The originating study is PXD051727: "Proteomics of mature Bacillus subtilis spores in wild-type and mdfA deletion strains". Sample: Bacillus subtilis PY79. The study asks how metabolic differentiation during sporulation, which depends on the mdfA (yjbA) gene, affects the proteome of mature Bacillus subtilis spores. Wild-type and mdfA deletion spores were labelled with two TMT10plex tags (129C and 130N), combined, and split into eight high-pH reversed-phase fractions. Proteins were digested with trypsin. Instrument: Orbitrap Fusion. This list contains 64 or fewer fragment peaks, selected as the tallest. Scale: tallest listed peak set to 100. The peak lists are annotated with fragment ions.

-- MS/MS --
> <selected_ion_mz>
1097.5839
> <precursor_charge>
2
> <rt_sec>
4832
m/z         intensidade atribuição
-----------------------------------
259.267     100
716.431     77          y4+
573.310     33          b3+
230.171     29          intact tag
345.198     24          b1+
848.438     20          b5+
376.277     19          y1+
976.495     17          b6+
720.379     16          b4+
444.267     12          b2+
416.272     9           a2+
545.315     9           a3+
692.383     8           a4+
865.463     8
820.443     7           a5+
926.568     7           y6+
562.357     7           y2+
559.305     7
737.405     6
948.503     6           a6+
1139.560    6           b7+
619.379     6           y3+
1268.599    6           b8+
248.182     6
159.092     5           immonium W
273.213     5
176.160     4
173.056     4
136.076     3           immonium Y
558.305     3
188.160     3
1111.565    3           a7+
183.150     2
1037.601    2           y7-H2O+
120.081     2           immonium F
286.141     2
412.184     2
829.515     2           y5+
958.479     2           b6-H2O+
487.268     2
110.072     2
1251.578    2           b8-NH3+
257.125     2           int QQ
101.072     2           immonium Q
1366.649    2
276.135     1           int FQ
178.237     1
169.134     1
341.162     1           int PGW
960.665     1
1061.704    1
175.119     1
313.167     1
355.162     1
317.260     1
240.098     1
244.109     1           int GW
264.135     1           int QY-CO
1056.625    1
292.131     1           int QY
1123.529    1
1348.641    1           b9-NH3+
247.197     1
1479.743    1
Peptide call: [TMT6plex]-DVEFQQYEPIPGWK[TMT6plex], probability 99%
Mods: a TMT 6/10/11-plex tag on the N-terminus and a TMT 6/10/11-plex tag on K14
Chemical formula: C98[13C]8H154N20[15N]2O28
Theoretical neutral mass: 2193.1512 Da
Source protein: Copper-binding protein CutI (cutI, P94431)
Location: 65-78
Species: Bacillus subtilis
Precursor neutral mass: 2193.153 Da